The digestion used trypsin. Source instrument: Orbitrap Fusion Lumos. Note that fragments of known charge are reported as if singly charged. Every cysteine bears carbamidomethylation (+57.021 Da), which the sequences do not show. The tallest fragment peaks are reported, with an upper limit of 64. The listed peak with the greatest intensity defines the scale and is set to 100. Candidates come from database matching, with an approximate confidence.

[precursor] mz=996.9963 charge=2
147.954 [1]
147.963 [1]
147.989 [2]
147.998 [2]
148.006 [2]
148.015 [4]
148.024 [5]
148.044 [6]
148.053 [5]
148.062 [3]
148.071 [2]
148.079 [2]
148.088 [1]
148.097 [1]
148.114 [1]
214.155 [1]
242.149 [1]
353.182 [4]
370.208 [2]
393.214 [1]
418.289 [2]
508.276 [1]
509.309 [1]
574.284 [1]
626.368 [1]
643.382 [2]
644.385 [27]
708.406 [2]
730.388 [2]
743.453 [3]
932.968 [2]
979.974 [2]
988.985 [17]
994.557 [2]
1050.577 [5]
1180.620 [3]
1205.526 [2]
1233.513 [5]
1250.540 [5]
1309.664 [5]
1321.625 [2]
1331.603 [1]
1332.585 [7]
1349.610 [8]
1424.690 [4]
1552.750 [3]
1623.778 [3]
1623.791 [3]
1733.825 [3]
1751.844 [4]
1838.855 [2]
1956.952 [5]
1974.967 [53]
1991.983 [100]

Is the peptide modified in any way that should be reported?
Yes. To report: a heavy SILAC label on R16 and a heavy SILAC label on K18.

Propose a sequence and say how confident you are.
QLQAQDEEGGGHVPER[Label:13C(6)15N(4)]PK[Label:13C(6)15N(2)]
Estimated probability: 99%
Not ruled out: none close

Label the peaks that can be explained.
a2: 214.155
b2: 242.149
b3-NH3: 353.182
b3: 370.208
int(PER[Label:13C(6)15N(4)]): 393.214
y3: 418.289
y5-H2O: 626.368
y5: 644.385
y6: 743.453
y17^2+: 932.968
y9: 994.557
y11: 1180.620
b12-NH3: 1233.513
b12: 1250.540
y12: 1309.664
b13-H2O: 1331.603
b13-NH3: 1332.585
b13: 1349.610
y13: 1424.690
y14: 1552.750
y15: 1623.778
y16-H2O: 1733.825
y16: 1751.844
b17: 1838.855

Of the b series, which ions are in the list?
b2, b3, b12, b13 and b17.

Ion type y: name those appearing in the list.
y3, y5, y6, y9, y11, y12, y13, y14, y15, y16 and y17.

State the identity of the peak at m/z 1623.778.
Peak m/z 1623.778 -> y15: the last 15 residues (AQDEEGGGHVPERPK), charge 1+.

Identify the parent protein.
Lymphocyte-specific protein 1 (LSP1, P33241), residues 43 to 60.